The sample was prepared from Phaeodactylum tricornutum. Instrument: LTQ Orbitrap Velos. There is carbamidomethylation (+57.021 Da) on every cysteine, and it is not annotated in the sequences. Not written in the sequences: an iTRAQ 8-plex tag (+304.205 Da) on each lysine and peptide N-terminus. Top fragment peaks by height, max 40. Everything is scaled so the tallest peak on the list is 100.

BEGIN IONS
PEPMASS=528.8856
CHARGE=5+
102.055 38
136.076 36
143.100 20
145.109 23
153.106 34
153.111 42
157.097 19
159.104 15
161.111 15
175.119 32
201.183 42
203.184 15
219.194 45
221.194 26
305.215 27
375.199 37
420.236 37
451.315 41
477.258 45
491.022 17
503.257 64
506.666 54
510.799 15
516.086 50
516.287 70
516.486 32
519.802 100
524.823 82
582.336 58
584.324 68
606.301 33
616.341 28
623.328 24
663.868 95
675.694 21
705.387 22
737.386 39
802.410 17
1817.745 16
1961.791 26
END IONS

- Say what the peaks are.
  - immonium E, 102.055
- immonium Y, 136.076
- y1+, 175.119
- cleaved tag, 305.215
- y3+, 375.199
- b1+, 420.236
- b2+, 477.258
- y4+, 503.257
- b4-H2O++, 510.799
- p-CH4SO^5, 516.086
- p-CH4SO^5 isotope, 516.287
- p-CH4SO^5 2nd isotope, 516.486
- b4++, 519.802
- y6++, 524.823
- y7++, 582.336
- b5++, 584.324
- b3+, 606.301
- y5+, 616.341
- y8++, 663.868
- b9+++, 675.694
- y9-CH4SO++, 705.387
- y9++, 737.386

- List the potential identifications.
  DGEKEM(ox)YDKIQAER
Confidence: 0.99
Other candidates: none found

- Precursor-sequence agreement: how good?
  From the calculated m/z, 528.8871, an error of -2.9 ppm follows.

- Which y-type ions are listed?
  y1, y3, y4, y5, y6, y7, y8 and y9.

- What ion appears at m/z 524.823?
  At m/z 524.823: y6++, corresponding to the last 6 residues (KIQAER), charge 2+.

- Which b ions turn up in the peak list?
  b1, b2, b3, b4, b5 and b9.